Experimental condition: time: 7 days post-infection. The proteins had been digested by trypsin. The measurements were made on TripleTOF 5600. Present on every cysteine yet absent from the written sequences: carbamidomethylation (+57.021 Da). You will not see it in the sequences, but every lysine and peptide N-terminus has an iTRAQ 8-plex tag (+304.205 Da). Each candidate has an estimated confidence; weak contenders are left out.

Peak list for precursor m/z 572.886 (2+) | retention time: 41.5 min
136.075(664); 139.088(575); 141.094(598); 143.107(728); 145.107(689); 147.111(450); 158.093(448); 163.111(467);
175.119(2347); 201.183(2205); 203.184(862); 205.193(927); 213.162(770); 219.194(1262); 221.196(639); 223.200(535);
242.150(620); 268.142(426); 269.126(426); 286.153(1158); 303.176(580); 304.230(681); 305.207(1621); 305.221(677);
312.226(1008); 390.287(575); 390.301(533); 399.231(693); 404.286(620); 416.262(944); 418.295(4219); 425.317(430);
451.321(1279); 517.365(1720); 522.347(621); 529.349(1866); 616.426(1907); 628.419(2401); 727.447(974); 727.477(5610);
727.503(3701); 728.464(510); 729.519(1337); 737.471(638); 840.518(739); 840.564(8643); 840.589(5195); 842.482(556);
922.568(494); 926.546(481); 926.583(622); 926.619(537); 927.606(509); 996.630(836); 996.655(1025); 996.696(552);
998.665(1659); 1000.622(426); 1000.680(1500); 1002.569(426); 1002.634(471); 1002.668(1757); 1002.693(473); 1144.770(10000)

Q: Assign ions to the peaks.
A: y1 = 175.12; y2 = 303.18; y3 = 416.26; y4 = 529.35; y5 = 628.42; y6 = 727.48; b1 = 418.30; b2 = 517.37; b3 = 616.43; b4 = 729.52; y1-NH3 = 158.09; y2-NH3 = 286.15; y3-NH3 = 399.23; a1 = 390.30; precursor = 1144.77; int VVL = 312.23

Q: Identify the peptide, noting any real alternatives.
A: IVVLLQR (99%)

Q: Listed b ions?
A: b1, b2, b3 and b4.

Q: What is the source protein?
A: Proteasome activator complex subunit 1 (PSME1, A0ABI7ZZE2), residues 110 to 116.

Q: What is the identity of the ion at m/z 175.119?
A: Identity of m/z 175.119: y1 - the last residue (R), charge 1+.

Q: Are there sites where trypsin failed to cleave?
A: There are none.